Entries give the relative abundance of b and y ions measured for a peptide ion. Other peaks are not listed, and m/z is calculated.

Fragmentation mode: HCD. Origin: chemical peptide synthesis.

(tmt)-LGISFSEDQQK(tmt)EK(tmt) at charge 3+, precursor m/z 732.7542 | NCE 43
1) 343.254	68% (b1)
2) 376.276	68% (y1)
3) 400.276	100% (b2)
4) 431.792	7% (y3²⁺)
5) 495.821	6% (y4²⁺)
6) 505.318	32% (y2)
7) 513.360	43% (b3)
8) 559.850	28% (y5²⁺)
9) 600.392	34% (b4)
10) 617.364	6% (y6²⁺)
11) 681.885	3% (y7²⁺)
12) 725.401	6% (y8²⁺)
13) 747.460	12% (b5)
14) 798.935	3% (y9²⁺)
15) 834.492	10% (b6)
16) 842.451	7% (y10²⁺)
17) 846.472	2% (b11²⁺)
18) 862.576	9% (y3)
19) 898.993	1% (y11²⁺)
20) 910.993	2% (b12²⁺)
21) 927.504	6% (y12²⁺)
22) 990.635	3% (y4)
23) 1078.562	21% (b8)
24) 1118.693	2% (y5)
25) 1206.620	5% (b9)
26) 1233.720	3% (y6)
27) 1334.679	3% (b10)
28) 1449.795	1% (y8)

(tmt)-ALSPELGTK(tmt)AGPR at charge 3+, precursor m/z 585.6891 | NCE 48
1) 175.119	27% (y1)
2) 272.172	11% (y2)
3) 301.207	100% (b1)
4) 329.193	18% (y3)
5) 379.248	2% (y5²⁺)
6) 400.230	16% (y4)
7) 414.291	56% (b2)
8) 458.282	2% (y7²⁺)
9) 501.323	68% (b3)
10) 514.824	7% (y8²⁺)
11) 627.872	9% (y10²⁺)
12) 671.388	4% (y11²⁺)
13) 678.419	1% (b9²⁺)
14) 727.419	20% (b5)
15) 742.448	1% (b11²⁺)
16) 757.488	4% (y5)
17) 840.503	2% (b6)
18) 858.536	2% (y6)
19) 897.524	3% (b7)
20) 915.557	7% (y7)
21) 998.572	1% (b8)
22) 1028.641	4% (y8)
23) 1157.684	2% (y9)
24) 1254.737	7% (y10)
25) 1341.769	2% (y11)

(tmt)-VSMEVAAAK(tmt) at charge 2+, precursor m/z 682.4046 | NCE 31
1) 329.239	74% (b1)
2) 376.276	63% (y1)
3) 416.271	31% (b2)
4) 447.313	31% (y2)
5) 518.350	38% (y3)
6) 547.311	21% (b3)
7) 589.387	66% (y4)
8) 676.354	82% (b4)
9) 688.456	44% (y5)
10) 775.422	46% (b5)
11) 817.498	30% (y6)
12) 846.459	47% (b6)
13) 917.496	44% (b7)
14) 948.539	26% (y7)
15) 988.534	35% (b8)
16) 1035.571	100% (y8)

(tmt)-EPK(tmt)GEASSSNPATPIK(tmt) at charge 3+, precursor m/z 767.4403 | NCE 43
1) 293.710	10% (y3²⁺)
2) 344.234	2% (y4²⁺)
3) 359.213	46% (b1)
4) 376.276	97% (y1)
5) 407.265	4% (b3²⁺)
6) 435.776	3% (b4²⁺)
7) 456.266	3% (b2)
8) 489.360	24% (y2)
9) 500.297	20% (b5²⁺)
10) 535.816	10% (b6²⁺)
11) 579.332	16% (b7²⁺)
12) 586.413	100% (y3)
13) 622.848	12% (b8²⁺)
14) 651.367	1% (y11²⁺)
15) 666.364	12% (b9²⁺)
16) 687.460	21% (y4)
17) 723.385	41% (b10²⁺)
18) 758.497	6% (y5)
19) 771.912	4% (b11²⁺)
20) 807.430	2% (b12²⁺)
21) 813.523	2% (b3)
22) 855.550	11% (y6)
23) 870.545	1% (b4)
24) 999.588	4% (b5)
25) 1070.625	2% (b6)
26) 1157.657	2% (b7)
27) 1445.764	2% (b10)

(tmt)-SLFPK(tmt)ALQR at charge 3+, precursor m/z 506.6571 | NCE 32
1) 175.119	68% (y1)
2) 317.202	9% (b1)
3) 430.286	21% (b2)
4) 471.308	18% (y6²⁺)
5) 487.299	12% (y4)
6) 516.336	63% (b5²⁺)
7) 544.843	10% (y7²⁺)
8) 551.855	70% (b6²⁺)
9) 577.355	22% (b3)
10) 601.385	17% (y8²⁺)
11) 608.397	81% (b7²⁺)
12) 672.426	100% (b8²⁺)
13) 941.609	15% (y6)

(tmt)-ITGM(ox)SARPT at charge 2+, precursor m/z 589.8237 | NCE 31
1) 217.118	73% (y2)
2) 343.254	58% (b1)
3) 373.219	4% (y3)
4) 444.257	13% (y4)
5) 444.302	15% (b2)
6) 481.768	100% (b7²⁺)
7) 501.323	10% (b3)
8) 530.295	9% (b8²⁺)
9) 531.289	16% (y5)
10) 648.359	15% (b4)
11) 735.391	14% (b5)
12) 806.428	13% (b6)
13) 836.393	35% (y8)

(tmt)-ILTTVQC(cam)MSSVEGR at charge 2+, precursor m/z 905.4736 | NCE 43
1) 175.119	32% (y1)
2) 232.140	64% (y2)
3) 343.254	100% (b1)
4) 361.183	10% (y3)
5) 456.338	48% (b2)
6) 460.251	10% (y4)
7) 547.283	8% (y5)
8) 557.386	34% (b3)
9) 634.315	11% (y6)
10) 658.434	38% (b4)
11) 757.502	23% (b5)
12) 765.356	7% (y7)
13) 885.561	20% (b6)
14) 925.387	9% (y8)
15) 1045.591	6% (b7)
16) 1053.445	7% (y9)
17) 1152.514	7% (y10)
18) 1253.561	9% (y11)
19) 1354.609	11% (y12)
20) 1467.693	12% (y13)

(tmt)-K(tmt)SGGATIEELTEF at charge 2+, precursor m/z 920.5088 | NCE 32
1) 166.086	1% (y1)
2) 295.129	2% (y2)
3) 396.177	3% (y3)
4) 480.798	11% (b6²⁺)
5) 537.340	13% (b7²⁺)
6) 587.428	3% (b1)
7) 601.861	33% (b8²⁺)
8) 666.382	100% (b9²⁺)
9) 722.924	45% (b10²⁺)
10) 773.448	24% (b11²⁺)
11) 837.969	15% (b12²⁺)
12) 859.540	3% (b5)
13) 960.588	5% (b6)
14) 1073.672	4% (b7)
15) 1202.714	6% (b8)
16) 1331.757	9% (b9)
17) 1444.841	4% (b10)

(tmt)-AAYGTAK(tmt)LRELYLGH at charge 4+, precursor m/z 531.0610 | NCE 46
1) 156.077	100% (y1)
2) 213.098	28% (y2)
3) 301.207	16% (b1)
4) 326.182	4% (y3)
5) 372.244	22% (b2)
6) 464.291	8% (b9³⁺)
7) 489.246	1% (y4)
8) 507.305	16% (b10³⁺)
9) 535.308	9% (b3)
10) 544.999	7% (b11³⁺)
11) 561.340	15% (b7²⁺)
12) 592.329	9% (b4)
13) 599.354	8% (b12³⁺)
14) 617.882	5% (b8²⁺)
15) 637.049	3% (b13³⁺)
16) 656.056	2% (b14³⁺)
17) 693.377	4% (b5)
18) 760.453	3% (b10²⁺)
19) 764.414	2% (b6)
20) 793.964	1% (y12²⁺)
21) 816.995	2% (b11²⁺)

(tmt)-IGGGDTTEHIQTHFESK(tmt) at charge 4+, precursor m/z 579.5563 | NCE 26
1) 370.213	20% (y4²⁺)
2) 452.580	40% (y9³⁺)
3) 463.308	60% (y2)
4) 526.269	60% (b13³⁺)
5) 549.275	40% (b9²⁺)
6) 562.960	100% (y12³⁺)
7) 592.350	80% (y3)
8) 609.838	40% (y8²⁺)
9) 618.306	60% (b15³⁺)
10) 629.346	60% (b5)
11) 678.367	60% (y9²⁺)
12) 720.370	40% (b12²⁺)
13) 739.419	40% (y4)
14) 742.888	20% (y10²⁺)
15) 788.899	20% (b13²⁺)

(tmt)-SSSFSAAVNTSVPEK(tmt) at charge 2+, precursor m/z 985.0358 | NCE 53
1) 317.202	100% (b1)
2) 376.276	49% (y1)
3) 404.234	82% (b2)
4) 491.266	99% (b3)
5) 505.318	12% (y2)
6) 602.371	24% (y3)
7) 638.335	54% (b4)
8) 701.440	2% (y4)
9) 725.367	78% (b5)
10) 796.404	43% (b6)
11) 867.441	21% (b7)
12) 966.509	3% (b8)
13) 1080.552	2% (b9)

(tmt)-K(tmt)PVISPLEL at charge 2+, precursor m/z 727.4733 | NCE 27
1) 261.145	3% (y2)
2) 448.820	14% (b4²⁺)
3) 471.281	21% (y4)
4) 492.336	24% (b5²⁺)
5) 540.863	2% (b6²⁺)
6) 558.313	9% (y5)
7) 587.428	16% (b1)
8) 597.405	41% (b7²⁺)
9) 661.926	100% (b8²⁺)
10) 783.549	3% (b3)
11) 867.519	5% (y8)
12) 896.633	8% (b4)
13) 983.665	14% (b5)
14) 1193.802	2% (b7)